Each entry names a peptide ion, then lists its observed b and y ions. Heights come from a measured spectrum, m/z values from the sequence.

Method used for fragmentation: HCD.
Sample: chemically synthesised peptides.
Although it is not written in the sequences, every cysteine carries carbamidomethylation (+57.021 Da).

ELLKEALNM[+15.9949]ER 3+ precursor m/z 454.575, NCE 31
175.1190 (0.290) = y1
226.1021 (0.020) = y3^2+
243.1339 (0.080) = b2
283.1236 (0.070) = y4^2+
304.1616 (0.270) = y2
339.6656 (0.020) = y5^2+
451.1969 (0.370) = y3
503.7529 (0.260) = y8^2+
560.2950 (0.120) = y9^2+
565.2399 (1.000) = y4
613.3555 (0.040) = b5
616.8370 (0.030) = y10^2+
678.3239 (0.140) = y5
684.3926 (0.100) = b6
749.3610 (0.130) = y6
878.4036 (0.230) = y7
1006.4986 (0.030) = y8

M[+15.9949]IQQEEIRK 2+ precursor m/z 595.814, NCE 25
147.1128 (0.090) = y1
261.1267 (0.480) = b2
303.2139 (0.240) = y2
389.1853 (0.310) = b3
416.2980 (0.240) = y3
465.7538 (0.460) = y7^2+
517.2439 (0.120) = b4
522.2958 (0.070) = y8^2+
522.7607 (0.170) = b8^2+
545.3406 (0.200) = y4
646.2865 (0.090) = b5
674.3832 (0.260) = y5
775.3291 (0.110) = b6
802.4418 (0.560) = y6
888.4131 (0.060) = b7
930.5003 (1.000) = y7
1043.5844 (0.060) = y8
1044.5143 (0.100) = b8

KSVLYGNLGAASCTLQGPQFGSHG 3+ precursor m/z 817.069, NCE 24
357.1517 (0.167) = y4
365.1694 (0.111) = y7^2+
393.6801 (0.056) = y8^2+
428.2867 (0.056) = b4
457.7094 (0.111) = y9^2+
502.2822 (0.056) = b10^2+
504.2201 (0.111) = y5
537.8007 (0.056) = b11^2+
581.3168 (0.111) = b12^2+
591.3501 (0.056) = b5
711.8559 (0.111) = b14^2+
729.3315 (0.333) = y7
768.3979 (0.056) = b15^2+
786.3529 (1.000) = y8
832.4272 (0.111) = b16^2+
860.9380 (0.167) = b17^2+
875.4985 (0.056) = b8
914.4115 (0.222) = y9
1003.5571 (0.111) = b10
1027.4956 (0.111) = y10
1074.5942 (0.111) = b11
1128.5432 (0.111) = y11
1161.6262 (0.111) = b12